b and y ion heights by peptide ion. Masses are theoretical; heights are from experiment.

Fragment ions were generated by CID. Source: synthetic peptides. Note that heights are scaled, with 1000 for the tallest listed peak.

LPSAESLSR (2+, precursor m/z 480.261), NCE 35
175.119 : 7 = y1
211.144 : 73 = b2
262.151 : 23 = y2
296.158 : 3 = y5^2+
298.176 : 16 = b3
331.677 : 1 = y6^2+
369.213 : 16 = b4
375.193 : 35 = y7^2+
375.235 : 35 = y3
423.719 : 1000 = y8^2+
462.267 : 96 = y4
498.256 : 21 = b5
585.288 : 5 = b6
591.310 : 104 = y5
662.347 : 73 = y6
698.372 : 6 = b7
749.379 : 302 = y7
785.404 : 2 = b8
846.432 : 62 = y8

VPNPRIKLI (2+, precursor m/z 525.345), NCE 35
197.128 : 22 = b2
245.186 : 68 = y2
282.666 : 3 = b5^2+
311.171 : 21 = b3
339.208 : 5 = b6^2+
370.263 : 17 = y6^2+
373.281 : 13 = y3
403.256 : 61 = b7^2+
408.224 : 19 = b4
427.285 : 122 = y7^2+
459.798 : 346 = b8^2+
475.811 : 1000 = y8^2+
486.365 : 13 = y4
564.325 : 10 = b5
642.466 : 7 = y5
677.409 : 19 = b6
739.519 : 155 = y6
805.504 : 144 = b7
853.562 : 108 = y7
918.588 : 24 = b8
950.615 : 24 = y8

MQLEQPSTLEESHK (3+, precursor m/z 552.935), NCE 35
186.106 : 1 = y3^2+
250.627 : 2 = y4^2+
260.106 : 126 = b2
284.172 : 5 = y2
315.148 : 5 = y5^2+
371.204 : 32 = y3
373.190 : 34 = b3
422.214 : 11 = y7^2+
465.730 : 13 = y8^2+
500.246 : 11 = y4
502.233 : 26 = b4
514.256 : 74 = y9^2+
578.286 : 52 = y10^2+
629.289 : 20 = y5
630.292 : 35 = b5
642.807 : 154 = y11^2+
699.349 : 1000 = y12^2+
727.344 : 5 = b6
742.373 : 20 = y6
755.846 : 40 = b13^2+
763.378 : 148 = y13^2+
814.376 : 4 = b7
843.421 : 20 = y7
915.424 : 7 = b8
930.453 : 3 = y8
1027.505 : 33 = y9
1028.508 : 29 = b9
1155.564 : 3 = y10
1157.551 : 3 = b10
1286.593 : 1 = b11

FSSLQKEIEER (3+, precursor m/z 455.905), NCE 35
152.584 : 1 = y2^2+
175.119 : 47 = y1
217.106 : 78 = y3^2+
235.108 : 171 = b2
273.648 : 19 = y4^2+
304.162 : 91 = y2
322.140 : 14 = b3
338.169 : 10 = y5^2+
346.192 : 11 = b6^2+
402.217 : 96 = y6^2+
410.714 : 83 = b7^2+
433.204 : 249 = y3
435.224 : 44 = b4
466.246 : 85 = y7^2+
467.256 : 51 = b8^2+
522.788 : 161 = y8^2+
531.777 : 18 = b9^2+
546.288 : 102 = y4
563.282 : 27 = b5
566.304 : 1000 = y9^2+
596.298 : 29 = b10^2+
609.820 : 354 = y10^2+
675.331 : 46 = y5
691.377 : 16 = b6
803.426 : 13 = y6
820.420 : 34 = b7
931.484 : 2 = y7
933.504 : 6 = b8
1131.600 : 1 = y9

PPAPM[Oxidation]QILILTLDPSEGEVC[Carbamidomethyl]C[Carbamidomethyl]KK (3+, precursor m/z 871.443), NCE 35
266.150 : 14 = b3
275.208 : 14 = y2
298.138 : 15 = y4^2+
363.203 : 3 = b4
412.194 : 4 = y6^2+
435.238 : 19 = y3
440.704 : 15 = y7^2+
505.226 : 29 = y8^2+
510.238 : 35 = b5
595.269 : 72 = y4
597.268 : 1000 = y10^2+
638.297 : 30 = b6
654.782 : 61 = y11^2+
694.337 : 68 = y5
711.324 : 57 = y12^2+
751.381 : 125 = b7
761.847 : 93 = y13^2+
818.389 : 72 = y14^2+
823.380 : 102 = y6
864.465 : 92 = b8
880.402 : 79 = y7
977.549 : 236 = b9
988.016 : 19 = y17^2+
1009.444 : 60 = y8
1090.633 : 146 = b10
1096.476 : 49 = y9
1125.562 : 20 = y19^2+
1174.089 : 78 = y20^2+
1191.681 : 39 = b11
1193.529 : 418 = y10
1209.608 : 19 = y21^2+
1233.608 : 24 = b22^2+
1304.765 : 44 = b12
1308.556 : 140 = y11
1419.792 : 325 = b13
1421.640 : 116 = y12
1516.844 : 6 = b14
1522.688 : 40 = y13
1603.876 : 8 = b15
1635.772 : 4 = y14
1732.919 : 12 = b16
1748.856 : 4 = y15

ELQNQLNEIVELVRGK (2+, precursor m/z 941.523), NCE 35
360.235 : 201 = y3
371.193 : 86 = b3
457.295 : 19 = y8^2+
459.304 : 188 = y4
485.235 : 35 = b4
572.388 : 378 = y5
613.294 : 86 = b5
635.380 : 26 = y11^2+
699.409 : 88 = y12^2+
701.430 : 667 = y6
726.378 : 126 = b6
756.431 : 346 = y13^2+
800.499 : 645 = y7
820.460 : 285 = y14^2+
839.960 : 94 = b14^2+
840.421 : 99 = b7
868.471 : 156 = b15^2+
877.002 : 249 = y15^2+
913.583 : 1000 = y8
969.464 : 70 = b8
1042.625 : 298 = y9
1082.548 : 128 = b9
1156.668 : 625 = y10
1181.616 : 188 = b10
1269.753 : 484 = y11
1310.659 : 113 = b11
1397.811 : 122 = y12
1423.743 : 50 = b12
1511.854 : 170 = y13
1522.811 : 60 = b13
1639.913 : 32 = y14
1678.912 : 59 = b14
1735.934 : 164 = b15
1752.997 : 20 = y15

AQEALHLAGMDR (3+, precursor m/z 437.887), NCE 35
175.119 : 75 = y1
200.103 : 1000 = b2
211.097 : 8 = y3^2+
239.608 : 9 = y4^2+
275.126 : 7 = y5^2+
290.146 : 33 = y2
325.666 : 83 = b6^2+
329.146 : 175 = b3
331.668 : 83 = y6^2+
382.208 : 129 = b7^2+
400.183 : 403 = b4
400.198 : 403 = y7^2+
417.727 : 347 = b8^2+
421.186 : 80 = y3
446.238 : 12 = b9^2+
456.740 : 412 = y8^2+
478.208 : 476 = y4
492.258 : 723 = y9^2+
511.758 : 30 = b10^2+
513.267 : 59 = b5
549.245 : 427 = y5
620.809 : 103 = y11^2+
650.326 : 75 = b6
662.329 : 187 = y6
763.410 : 9 = b7
799.388 : 32 = y7
834.447 : 8 = b8
891.468 : 4 = b9
912.472 : 3 = y8
983.509 : 1 = y9

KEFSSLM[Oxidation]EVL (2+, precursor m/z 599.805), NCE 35
231.170 : 26 = y2
258.145 : 8 = b2
290.142 : 1 = b5^2+
360.213 : 14 = y3
405.213 : 71 = b3
420.202 : 13 = b7^2+
484.723 : 225 = b8^2+
492.245 : 61 = b4
507.248 : 62 = y4
534.258 : 1000 = b9^2+
579.277 : 30 = b5
620.332 : 17 = y5
692.361 : 82 = b6
707.364 : 18 = y6
794.396 : 33 = y7
839.397 : 67 = b7
941.465 : 18 = y8
968.439 : 195 = b8
1067.508 : 146 = b9
1070.507 : 1 = y9

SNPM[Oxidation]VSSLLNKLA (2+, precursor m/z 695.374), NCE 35
202.082 : 5 = b2
203.139 : 7 = y2
299.135 : 2 = b3
331.234 : 19 = y3
336.226 : 1 = y6^2+
423.258 : 2 = y8^2+
445.277 : 44 = y4
446.170 : 29 = b4
472.792 : 5 = y9^2+
545.239 : 136 = b5
546.310 : 30 = y10^2+
558.361 : 54 = y5
594.836 : 787 = y11^2+
632.271 : 84 = b6
650.850 : 1000 = b12^2+
671.445 : 34 = y6
719.303 : 19 = b7
758.477 : 45 = y7
832.387 : 47 = b8
845.509 : 84 = y8
944.578 : 30 = y9
945.471 : 88 = b9
1059.514 : 56 = b10
1091.613 : 8 = y10
1187.609 : 99 = b11
1188.666 : 92 = y11
1300.693 : 1 = b12
1302.709 : 1 = y12

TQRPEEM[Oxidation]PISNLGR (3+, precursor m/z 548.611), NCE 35
173.116 : 4 = y3^2+
175.119 : 14 = y1
193.611 : 1 = b3^2+
230.114 : 59 = b2
230.137 : 59 = y4^2+
232.140 : 22 = y2
242.137 : 1 = b4^2+
273.653 : 3 = y5^2+
306.659 : 2 = b5^2+
330.195 : 5 = y6^2+
345.224 : 34 = y3
371.180 : 44 = b6^2+
378.722 : 431 = y7^2+
386.215 : 76 = b3
444.698 : 1000 = b7^2+
452.239 : 98 = y8^2+
459.267 : 78 = y4
483.267 : 10 = b4
493.224 : 98 = b8^2+
516.761 : 31 = y9^2+
546.299 : 3 = y5
593.282 : 37 = b10^2+
612.310 : 42 = b5
629.808 : 53 = y11^2+
659.383 : 139 = y6
706.846 : 45 = b12^2+
707.859 : 353 = y12^2+
735.356 : 10 = b13^2+
741.353 : 84 = b6
756.436 : 724 = y7
771.888 : 13 = y13^2+
888.388 : 361 = b7
903.472 : 6 = y8
985.441 : 1 = b8
1098.525 : 3 = b9
1161.557 : 1 = y10
1185.557 : 1 = b10

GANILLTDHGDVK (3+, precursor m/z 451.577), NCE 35
129.066 : 14 = b2
147.113 : 9 = y1
181.108 : 1 = y3^2+
209.618 : 1 = y4^2+
243.109 : 98 = b3
246.181 : 259 = y2
278.148 : 9 = y5^2+
335.661 : 25 = y6^2+
356.193 : 212 = b4
361.208 : 1 = y3
386.185 : 3 = y7^2+
418.230 : 8 = y4
442.727 : 490 = y8^2+
468.251 : 8 = b9^2+
469.277 : 85 = b5
496.762 : 1 = b10^2+
554.275 : 148 = b11^2+
555.811 : 280 = y10^2+
582.361 : 58 = b6
603.809 : 10 = b12^2+
612.833 : 1000 = y11^2+
648.351 : 4 = y12^2+
670.315 : 6 = y6
683.409 : 9 = b7
771.363 : 11 = y7
798.436 : 1 = b8
884.447 : 5 = y8
935.495 : 1 = b9
992.516 : 1 = b10
997.531 : 3 = y9
1107.543 : 1 = b11

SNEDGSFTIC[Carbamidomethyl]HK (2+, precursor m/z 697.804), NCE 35
202.082 : 54 = b2
284.172 : 79 = y2
331.125 : 101 = b3
403.205 : 14 = y6^2+
444.202 : 519 = y3
446.152 : 188 = b4
475.232 : 143 = y8^2+
503.173 : 33 = b5
532.745 : 116 = y9^2+
557.286 : 287 = y4
590.205 : 65 = b6
597.266 : 424 = y10^2+
624.751 : 15 = b11^2+
654.288 : 145 = y11^2+
658.334 : 568 = y5
737.274 : 47 = b7
805.403 : 562 = y6
838.321 : 33 = b8
892.435 : 229 = y7
949.456 : 1000 = y8
951.405 : 77 = b9
1064.483 : 554 = y9
1111.436 : 29 = b10
1193.526 : 190 = y10
1248.495 : 134 = b11
1307.568 : 1 = y11

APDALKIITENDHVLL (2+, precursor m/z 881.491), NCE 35
284.124 : 27 = b3
344.254 : 4 = y3
355.161 : 27 = b4
462.282 : 1 = b9^2+
468.245 : 58 = b5
481.313 : 29 = y4
527.282 : 2 = y9^2+
596.340 : 71 = y5
641.338 : 7 = b12^2+
647.872 : 10 = y11^2+
704.414 : 8 = y12^2+
709.424 : 424 = b7
709.867 : 424 = b13^2+
710.383 : 221 = y6
739.932 : 44 = y13^2+
759.402 : 651 = b14^2+
797.446 : 79 = y14^2+
815.944 : 1000 = b15^2+
822.508 : 205 = b8
839.426 : 56 = y7
845.972 : 36 = y15^2+
923.556 : 71 = b9
940.473 : 177 = y8
1052.599 : 71 = b10
1053.557 : 181 = y9
1166.642 : 147 = y10
1281.668 : 89 = b12
1294.737 : 60 = y11
1407.821 : 10 = y12
1418.727 : 13 = b13
1478.858 : 6 = y13
1517.796 : 7 = b14
1593.885 : 4 = y14
1630.880 : 1 = b15